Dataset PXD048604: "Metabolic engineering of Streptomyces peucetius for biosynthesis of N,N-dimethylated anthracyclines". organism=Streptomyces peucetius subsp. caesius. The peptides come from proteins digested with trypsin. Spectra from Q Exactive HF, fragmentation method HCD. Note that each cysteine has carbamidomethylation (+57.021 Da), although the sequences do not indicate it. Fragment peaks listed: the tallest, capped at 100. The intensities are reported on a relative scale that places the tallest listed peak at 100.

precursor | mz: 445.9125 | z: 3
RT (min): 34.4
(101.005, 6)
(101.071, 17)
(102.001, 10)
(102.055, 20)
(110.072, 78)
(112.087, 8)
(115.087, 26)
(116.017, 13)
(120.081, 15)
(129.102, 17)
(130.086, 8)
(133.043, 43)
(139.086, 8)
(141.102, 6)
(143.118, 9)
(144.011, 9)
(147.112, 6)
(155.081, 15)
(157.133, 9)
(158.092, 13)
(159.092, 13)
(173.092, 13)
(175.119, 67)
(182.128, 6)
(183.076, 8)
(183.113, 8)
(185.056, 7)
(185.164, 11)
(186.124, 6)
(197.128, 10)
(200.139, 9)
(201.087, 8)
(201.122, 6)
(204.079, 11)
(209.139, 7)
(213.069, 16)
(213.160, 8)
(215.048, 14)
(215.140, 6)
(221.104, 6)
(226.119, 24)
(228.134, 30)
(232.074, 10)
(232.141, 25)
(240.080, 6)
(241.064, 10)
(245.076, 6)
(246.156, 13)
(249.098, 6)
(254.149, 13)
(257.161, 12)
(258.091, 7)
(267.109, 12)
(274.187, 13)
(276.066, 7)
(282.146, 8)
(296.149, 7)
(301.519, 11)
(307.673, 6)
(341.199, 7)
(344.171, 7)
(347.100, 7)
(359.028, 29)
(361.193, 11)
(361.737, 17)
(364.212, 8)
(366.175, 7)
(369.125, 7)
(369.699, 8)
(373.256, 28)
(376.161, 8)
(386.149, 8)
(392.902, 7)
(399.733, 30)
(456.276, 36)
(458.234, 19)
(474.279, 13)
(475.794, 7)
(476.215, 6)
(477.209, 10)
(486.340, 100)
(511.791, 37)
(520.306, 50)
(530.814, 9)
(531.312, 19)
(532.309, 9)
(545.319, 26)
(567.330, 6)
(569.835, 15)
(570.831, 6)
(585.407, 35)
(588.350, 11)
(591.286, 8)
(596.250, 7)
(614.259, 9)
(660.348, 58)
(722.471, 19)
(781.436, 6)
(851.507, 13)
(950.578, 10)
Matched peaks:
- Q immonium, 101.07
- E immonium, 102.06
- H immonium, 110.07
- R-NH3 immonium, 112.09
- a1, 133.04
- y1-NH3, 158.09
- y1, 175.12
- b2-H2O, 240.08
- y2-NH3, 257.16
- b2, 258.09
- y2, 274.19
- y6(2+), 361.74
- VEH internal, 366.18
- b3-NH3, 369.13
- y3, 373.26
- b6(2+), 376.16
- b3, 386.15
- y8(2+), 475.79
- y4, 486.34
- y9-H2O(2+), 530.81
- y9-NH3(2+), 531.31
- y5, 585.41
- y10(2+), 588.35
- PQVEH internal, 591.29
- b5-H2O, 596.25
- b5, 614.26
- y6, 722.47
- y7, 851.51
- y8, 950.58
Best hit: CPQVEHVLVVR 99%
Theoretical neutral mass: 1334.7129 Da
Precursor error: +2.1 ppm
Order not fixed by the main ion series: none
Apparently also in the isolation window: ACDALWR, 2+, precursor 446.21. Ions: b2 232.07, b3 347.10, y3 474.28, y4 545.32, y5 660.35